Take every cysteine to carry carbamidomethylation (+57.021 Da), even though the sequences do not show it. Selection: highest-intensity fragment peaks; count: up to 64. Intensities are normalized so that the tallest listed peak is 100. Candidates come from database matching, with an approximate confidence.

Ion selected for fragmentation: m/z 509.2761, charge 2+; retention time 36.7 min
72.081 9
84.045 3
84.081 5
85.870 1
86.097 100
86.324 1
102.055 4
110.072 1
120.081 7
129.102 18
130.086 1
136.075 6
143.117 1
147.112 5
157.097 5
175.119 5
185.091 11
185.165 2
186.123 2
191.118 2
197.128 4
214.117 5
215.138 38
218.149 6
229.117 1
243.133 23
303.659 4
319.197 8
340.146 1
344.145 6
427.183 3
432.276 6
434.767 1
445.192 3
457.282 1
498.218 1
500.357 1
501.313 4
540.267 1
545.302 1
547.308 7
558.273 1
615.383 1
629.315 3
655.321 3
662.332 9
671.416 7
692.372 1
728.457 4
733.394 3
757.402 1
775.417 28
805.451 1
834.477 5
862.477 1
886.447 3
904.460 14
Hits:
#1 LELDDLTAK - low, 50%
#2 IELDDLTAK - low, 50%
The I/L forms fit the peaks equally well.
Precursor neutral mass: 1016.538 Da
Explained peaks, assuming the first: 147.112 y1, 218.149 y2, 319.197 y3, 432.276 y4, 547.308 y5, 662.332 y6, 775.417 y7, 904.460 y8, 243.133 b2, 129.102 y1-H2O, 130.086 y1-NH3, 757.402 y7-H2O, 886.447 y8-H2O, 215.138 a2, 229.117 internal LD, 344.145 internal LDD, 445.192 internal DDLT, 84.045 Imm-E-H2O, 84.081 Imm-K-NH3, 86.097 Imm-L/I, 102.055 Imm-E

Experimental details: Taxonomy: Burkholderia sp. H5.7(2011). Experimental condition: strain: SRS-46; genome: SAMN08567954; material: cells; treatment: uranyl nitrate; dose: 1000 µM uranium; time: 1 day; medium: 4 M medium with 0.04% yeast extract. The digestion used trypsin. The experiment used Q Exactive as its mass spectrometer.